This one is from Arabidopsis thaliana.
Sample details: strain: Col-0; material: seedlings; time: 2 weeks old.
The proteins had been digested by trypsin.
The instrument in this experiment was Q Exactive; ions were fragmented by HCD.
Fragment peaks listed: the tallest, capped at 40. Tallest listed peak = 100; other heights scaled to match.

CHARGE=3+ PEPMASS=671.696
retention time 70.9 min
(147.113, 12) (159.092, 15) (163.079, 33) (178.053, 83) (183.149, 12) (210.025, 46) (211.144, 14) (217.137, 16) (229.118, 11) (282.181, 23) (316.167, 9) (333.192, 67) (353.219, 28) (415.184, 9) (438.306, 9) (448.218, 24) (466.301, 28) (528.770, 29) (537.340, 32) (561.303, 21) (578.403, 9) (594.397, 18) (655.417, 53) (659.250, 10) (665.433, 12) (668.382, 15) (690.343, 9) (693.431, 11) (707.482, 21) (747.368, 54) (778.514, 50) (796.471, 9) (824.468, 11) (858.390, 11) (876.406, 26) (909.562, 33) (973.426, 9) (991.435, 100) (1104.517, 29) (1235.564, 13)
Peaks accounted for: 147.113 (y1+), 333.192 (y2+), 448.218 (y3+), 561.303 (y4+), 690.343 (y5+), 747.368 (y6+), 876.406 (y7+), 991.435 (y8+), 1104.517 (y9+), 1235.564 (y10+), 594.397 (b6+), 707.482 (b7+), 778.514 (b8+), 909.562 (b9+), 316.167 (y2-NH3+), 858.390 (y7-H2O+), 973.426 (y8-H2O+), 183.149 (internal PL-CO), 211.144 (internal PL), 229.118 (internal ID), 282.181 (internal PLA), 353.219 (internal PLAA), 415.184 (internal IDEG), 466.301 (internal PLAAL), 537.340 (internal PLAALA), 159.092 (imm(W))
Peptide: IKPLAALAMIDEGELDWK
Confidence: confident, 99%
Elemental formula: C92H149N21O27S; Calculated monoisotopic mass: 2012.0652 Da; Share of listed intensity explained: 66%; Order taken from the database: I1-A6